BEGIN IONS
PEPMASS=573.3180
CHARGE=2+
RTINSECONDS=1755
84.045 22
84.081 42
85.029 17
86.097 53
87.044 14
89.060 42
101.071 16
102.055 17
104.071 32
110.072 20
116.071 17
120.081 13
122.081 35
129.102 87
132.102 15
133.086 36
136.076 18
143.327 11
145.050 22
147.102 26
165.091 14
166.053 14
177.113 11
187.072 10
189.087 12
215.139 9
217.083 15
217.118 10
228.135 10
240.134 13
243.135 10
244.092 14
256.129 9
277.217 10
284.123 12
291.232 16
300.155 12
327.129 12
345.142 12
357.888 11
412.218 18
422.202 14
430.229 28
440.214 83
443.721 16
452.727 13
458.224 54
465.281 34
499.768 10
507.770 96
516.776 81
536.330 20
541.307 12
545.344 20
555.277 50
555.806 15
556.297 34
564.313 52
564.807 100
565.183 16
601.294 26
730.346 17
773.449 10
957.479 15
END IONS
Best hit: SERIDREKL [95%]
Elemental formula: C47H84N16O17 | Precursor error: +1.2 ppm | Bond coverage: 5 of 8 | Observed mass: 1144.621 Da
Labelled peaks:
* 84.045 = immonium E-H2O
* 84.081 = immonium K-NH3
* 86.097 = immonium L/I
* 102.055 = immonium E
* 132.102 = y1
* 189.087 = a2
* 217.083 = b2
* 443.721 = b7++
* 465.281 = y7++
* 507.770 = b8++
* 545.344 = y4
* 564.313 = precursor-H2O++
* 564.807 = precursor-NH3++
* 601.294 = b5
* 773.449 = y6

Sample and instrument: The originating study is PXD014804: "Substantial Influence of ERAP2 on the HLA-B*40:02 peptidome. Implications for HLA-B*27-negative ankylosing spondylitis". The sample comes from Homo sapiens. Experimental condition: strain: HMy2.C1R transfected with HLA-B*40:02; material: B lymphoblastoid cells; extract: HLA class I-bound peptides (W6/32 immunoaffinity, acid elution). Note that the peptides were measured with no protease digestion. Spectra from Q Exactive, fragmentation method HCD.